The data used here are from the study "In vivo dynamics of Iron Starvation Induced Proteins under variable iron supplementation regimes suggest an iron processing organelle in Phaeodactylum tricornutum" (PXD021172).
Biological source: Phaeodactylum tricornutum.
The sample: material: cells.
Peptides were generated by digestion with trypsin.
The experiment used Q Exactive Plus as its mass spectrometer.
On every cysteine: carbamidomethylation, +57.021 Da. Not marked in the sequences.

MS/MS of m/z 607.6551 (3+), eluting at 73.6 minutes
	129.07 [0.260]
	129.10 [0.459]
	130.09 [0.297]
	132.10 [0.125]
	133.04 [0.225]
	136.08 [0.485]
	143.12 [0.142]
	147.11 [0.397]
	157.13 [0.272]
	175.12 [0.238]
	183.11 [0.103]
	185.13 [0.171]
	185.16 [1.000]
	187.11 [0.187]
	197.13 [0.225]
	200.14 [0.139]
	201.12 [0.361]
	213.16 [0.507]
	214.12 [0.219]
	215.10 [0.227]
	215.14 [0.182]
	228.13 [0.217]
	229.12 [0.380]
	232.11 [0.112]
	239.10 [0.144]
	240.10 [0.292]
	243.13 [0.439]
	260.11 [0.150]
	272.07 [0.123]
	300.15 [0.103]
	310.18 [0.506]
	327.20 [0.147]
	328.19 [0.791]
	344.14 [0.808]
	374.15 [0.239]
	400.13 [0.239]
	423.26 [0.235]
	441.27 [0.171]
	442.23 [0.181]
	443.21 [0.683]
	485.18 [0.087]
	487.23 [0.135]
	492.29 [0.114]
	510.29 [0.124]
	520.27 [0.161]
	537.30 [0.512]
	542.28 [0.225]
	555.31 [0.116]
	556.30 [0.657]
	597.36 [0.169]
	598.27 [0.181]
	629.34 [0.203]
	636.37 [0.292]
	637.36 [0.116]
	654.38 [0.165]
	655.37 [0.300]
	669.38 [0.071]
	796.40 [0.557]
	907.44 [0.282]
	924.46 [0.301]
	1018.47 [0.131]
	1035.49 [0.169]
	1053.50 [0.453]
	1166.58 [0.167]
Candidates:
  LVDLN[Deamidated]VIEQCVNLYK | fairly high
Chemical formula: C81H133N19O26S | Calculated monoisotopic mass: 1819.9390 Da | Explained intensity: 76% | Backbone bonds with an ion: 13 of 14 | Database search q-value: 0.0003 | Protein: Carbonic anhydrase (CA, Q945G8) | Protein positions: 203-217 | Neutral mass: 1819.943 Da | Order not shown by the fragments: L1-V2
Peak labels: y(1) 147.11, y(2) 310.18, y(3) 423.26, y(4) 537.30, y(5) 636.37, y(6) 796.40, y(7) 924.46, y(8) 1053.50, y(9) 1166.58, b(2) 213.16, b(3) 328.19, b(4) 441.27, b(5) 556.30, b(6) 655.37, y(1)-H2O 129.10, y(1)-NH3 130.09, y(4)-NH3 520.27, y(7)-NH3 907.44, y(8)-H2O 1035.49, a(2) 185.16, int VD-CO 187.11, int NL-CO 200.14, int DL-CO 201.12, int VN 214.12, int VD 215.10, int IE-CO 215.14, int NL 228.13, int DL 229.12, int CV-CO 232.11, int IE 243.13, int CV 260.11, int VNL 327.20, int DLN[Deamidated] 344.14, int CVN 374.15, int VDLN[Deamidated] 443.21, int CVNL 487.23, Imm-C(cam) 133.04, Imm-Y 136.08